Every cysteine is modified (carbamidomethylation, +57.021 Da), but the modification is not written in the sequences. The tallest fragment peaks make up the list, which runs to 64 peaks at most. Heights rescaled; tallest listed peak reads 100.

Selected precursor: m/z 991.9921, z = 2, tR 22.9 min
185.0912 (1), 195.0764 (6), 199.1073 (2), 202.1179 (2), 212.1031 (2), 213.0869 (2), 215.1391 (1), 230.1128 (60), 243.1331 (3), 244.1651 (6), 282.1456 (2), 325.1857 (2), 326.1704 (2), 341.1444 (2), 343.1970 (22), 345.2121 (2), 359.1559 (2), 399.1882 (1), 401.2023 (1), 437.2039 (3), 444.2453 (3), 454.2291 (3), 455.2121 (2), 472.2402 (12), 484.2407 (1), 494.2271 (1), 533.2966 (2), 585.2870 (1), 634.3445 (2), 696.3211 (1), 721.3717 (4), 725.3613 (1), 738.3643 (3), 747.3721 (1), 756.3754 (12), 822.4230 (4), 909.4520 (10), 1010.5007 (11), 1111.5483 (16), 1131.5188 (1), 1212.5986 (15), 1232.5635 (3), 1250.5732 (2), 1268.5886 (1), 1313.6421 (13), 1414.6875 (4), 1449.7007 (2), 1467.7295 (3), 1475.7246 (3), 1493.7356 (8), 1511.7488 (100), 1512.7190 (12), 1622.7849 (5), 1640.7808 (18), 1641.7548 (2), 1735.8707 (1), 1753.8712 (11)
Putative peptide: TQIEPTTTTTSTSTSTTPK
Match confidence: 0.99
Not ruled out: n/a
Molecular formula: C81H139N21O36
Calculated monoisotopic mass: 1981.9692 Da
Intensity explained: 87%
Bonds covered: 15 of 18
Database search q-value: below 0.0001
Observed mass: 1981.970 Da
Fragment assignments:
185.0912 1 unassigned
195.0764 6 unassigned
199.1073 2 int(PT)
202.1179 2 a2
212.1031 2 b2-H2O
213.0869 2 b2-NH3
215.1391 1 int(IE-CO)
230.1128 60 b2
243.1331 3 int(IE)
244.1651 6 y2
282.1456 2 unassigned
325.1857 2 b3-H2O
326.1704 2 b3-NH3
341.1444 2 unassigned
343.1970 22 b3
345.2121 2 y3
359.1559 2 unassigned
399.1882 1 unassigned
401.2023 1 int(PTTT)
437.2039 3 unassigned
444.2453 3 a4
454.2291 3 b4-H2O
455.2121 2 b4-NH3
472.2402 12 b4
484.2407 1 unassigned
494.2271 1 unassigned
533.2966 2 y5
585.2870 1 unassigned
634.3445 2 y6
696.3211 1 unassigned
721.3717 4 y7
725.3613 1 unassigned
738.3643 3 unassigned
747.3721 1 y15-H2O(2+)
756.3754 12 y15(2+)
822.4230 4 y8
909.4520 10 y9
1010.5007 11 y10
1111.5483 16 y11
1131.5188 1 unassigned
1212.5986 15 y12
1232.5635 3 unassigned
1250.5732 2 unassigned
1268.5886 1 unassigned
1313.6421 13 y13
1414.6875 4 y14
1449.7007 2 unassigned
1467.7295 3 unassigned
1475.7246 3 unassigned
1493.7356 8 y15-H2O
1511.7488 100 y15
1512.7190 12 unassigned
1622.7849 5 y16-H2O
1640.7808 18 y16
1641.7548 2 unassigned
1735.8707 1 y17-H2O
1753.8712 11 y17

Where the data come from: Source organism: Sordaria macrospora. The sample: strain: R19027 (wild type); genotype: wild type; genome: PRJNA391581; material: mycelium; time: 7 days; medium: BMM liquid medium; method: trypsin digestion, pH 8. Protease: trypsin.